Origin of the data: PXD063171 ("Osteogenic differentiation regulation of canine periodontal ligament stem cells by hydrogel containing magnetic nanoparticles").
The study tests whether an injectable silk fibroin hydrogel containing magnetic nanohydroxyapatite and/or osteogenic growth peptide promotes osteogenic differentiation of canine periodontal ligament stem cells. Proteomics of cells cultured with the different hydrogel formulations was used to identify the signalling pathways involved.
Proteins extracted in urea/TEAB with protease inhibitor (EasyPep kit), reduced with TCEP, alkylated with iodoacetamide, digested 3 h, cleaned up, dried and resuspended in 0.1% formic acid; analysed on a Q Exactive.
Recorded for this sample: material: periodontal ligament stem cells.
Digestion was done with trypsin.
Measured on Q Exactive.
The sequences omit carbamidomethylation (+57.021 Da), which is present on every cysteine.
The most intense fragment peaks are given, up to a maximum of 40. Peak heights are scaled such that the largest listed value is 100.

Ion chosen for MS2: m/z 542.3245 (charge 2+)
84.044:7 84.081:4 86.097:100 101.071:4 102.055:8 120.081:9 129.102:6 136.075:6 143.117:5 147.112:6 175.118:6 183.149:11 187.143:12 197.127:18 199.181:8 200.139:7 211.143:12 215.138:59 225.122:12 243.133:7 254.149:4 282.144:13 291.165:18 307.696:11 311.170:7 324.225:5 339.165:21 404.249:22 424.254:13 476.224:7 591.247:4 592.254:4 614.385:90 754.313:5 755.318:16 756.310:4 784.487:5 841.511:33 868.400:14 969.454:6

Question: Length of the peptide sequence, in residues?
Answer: 11 residues.

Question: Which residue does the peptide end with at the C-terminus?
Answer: The residue is lysine (K).

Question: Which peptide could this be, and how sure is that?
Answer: ELGGIPIIGSK
Confidence: 0.99
Could also be: n/a

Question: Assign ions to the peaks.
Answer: y1 147.112, y3 291.165, y4 404.249, y6 614.385, y6 2+ 307.696, y8 784.487, y9 841.511, b2 243.133, y1-H2O 129.102, b2-H2O 225.122, b3-H2O 282.144, b4-H2O 339.165, a1 102.055, a2 215.138, internal-IP-CO 183.149, internal-IP 211.143, internal-IPI 324.225, immonium E-H2O 84.044, immonium K-NH3 84.081, immonium L/I 86.097

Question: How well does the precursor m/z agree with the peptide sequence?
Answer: Calculated m/z 542.3241 implies an error of +0.8 ppm.

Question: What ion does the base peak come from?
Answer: That's immonium L/I at m/z 86.097, in other words the immonium ion of leucine or isoleucine.